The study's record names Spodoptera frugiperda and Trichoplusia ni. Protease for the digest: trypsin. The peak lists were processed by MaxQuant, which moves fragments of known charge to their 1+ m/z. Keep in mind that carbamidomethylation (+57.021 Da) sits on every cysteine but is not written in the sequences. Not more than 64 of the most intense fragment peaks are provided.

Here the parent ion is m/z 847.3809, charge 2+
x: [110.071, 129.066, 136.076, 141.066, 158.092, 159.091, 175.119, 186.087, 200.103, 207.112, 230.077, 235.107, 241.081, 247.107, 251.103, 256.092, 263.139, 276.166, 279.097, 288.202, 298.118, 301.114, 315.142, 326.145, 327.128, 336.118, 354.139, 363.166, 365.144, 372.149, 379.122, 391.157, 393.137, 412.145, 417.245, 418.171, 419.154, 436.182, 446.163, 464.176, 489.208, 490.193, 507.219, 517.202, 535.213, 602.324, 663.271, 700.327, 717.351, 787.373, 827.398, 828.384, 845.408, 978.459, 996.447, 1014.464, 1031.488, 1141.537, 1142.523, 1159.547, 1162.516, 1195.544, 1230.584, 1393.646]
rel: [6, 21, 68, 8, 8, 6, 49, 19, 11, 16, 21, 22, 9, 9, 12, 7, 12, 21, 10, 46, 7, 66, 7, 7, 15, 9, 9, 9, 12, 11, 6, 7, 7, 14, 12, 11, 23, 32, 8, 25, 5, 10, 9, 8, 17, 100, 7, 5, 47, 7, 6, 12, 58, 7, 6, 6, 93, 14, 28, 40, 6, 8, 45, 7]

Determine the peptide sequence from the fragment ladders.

The 2+ precursor at m/z 847.3809 corresponds to a neutral mass of 1692.747 Da.

y ladder (C-terminus first), start = water + proton (19.018):
y1 175.119: +156.101 = R
y2 288.202: +113.083 = L/I
y3 417.245: +129.043 = E
y5 602.324: +185.079 = possibly A + N, or G + Q
y6 717.351: +115.027 = D
y7 845.408: +128.057 = Q
y8 1031.488: +186.080 = W
y9 1159.547: +128.059 = Q
y10 1230.584: +71.037 = A
y11 1393.646: +163.062 = Y
From the last y ion to the intact peptide (MH+): 300.11 = possibly H + Y, or N + W

From the N-terminus, the b series, with one proton (1.007) as its origin:
b(n) 129.066: +128.059 = possibly Q, or A + G
b(n) 186.087: +57.021 = G
b(n) 301.114: +115.027 = D
b(n) 464.176: +163.062 = Y
b(n) 535.213: +71.037 = A
b(n) 663.271: +128.058 = Q

These steps get as far as (128.059 Da)GDYAQWQD(185.079 Da)ELR, leaving the gaps open. L is written for L/I.

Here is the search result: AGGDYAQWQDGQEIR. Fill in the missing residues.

128.059 = AG (calculated 128.059)
185.079 = GQ (calculated 185.080)
Its calculated mass is 1692.749 Da, and the precursor gives 1692.747.

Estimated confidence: secure, 99%
Peaks accounted for: y_5+ = 602.324, y_8+ = 1031.488, immonium Y = 136.076, b_4+ = 301.114, y_7+ = 845.408, y_1+ = 175.119, y_6+ = 717.351, y_2+ = 288.202, y_10+ = 1230.584, y_9+ = 1159.547, a_5+ = 436.182, y_9-NH3+ = 1142.523, b_5+ = 464.176, int YA = 235.107, int GGD = 230.077, b_2+ = 129.066, b_3+ = 186.087, b_6+ = 535.213, int YA-CO = 207.112, y_9-H2O+ = 1141.537, y_7-NH3+ = 828.384, int DY-CO = 251.103, y_3+ = 417.245, int AQ = 200.103, int DY = 279.097, int YAQ = 363.166, int GDY = 336.118, a_6+ = 507.219, b_5-H2O+ = 446.163, a_3+ = 158.092, b_6-H2O+ = 517.202, int GGDY = 393.137, y_11+ = 1393.646, b_7+ = 663.271, int QW = 315.142, immonium W = 159.091, y_7-H2O+ = 827.398, y_8-NH3+ = 1014.464, y_6-NH3+ = 700.327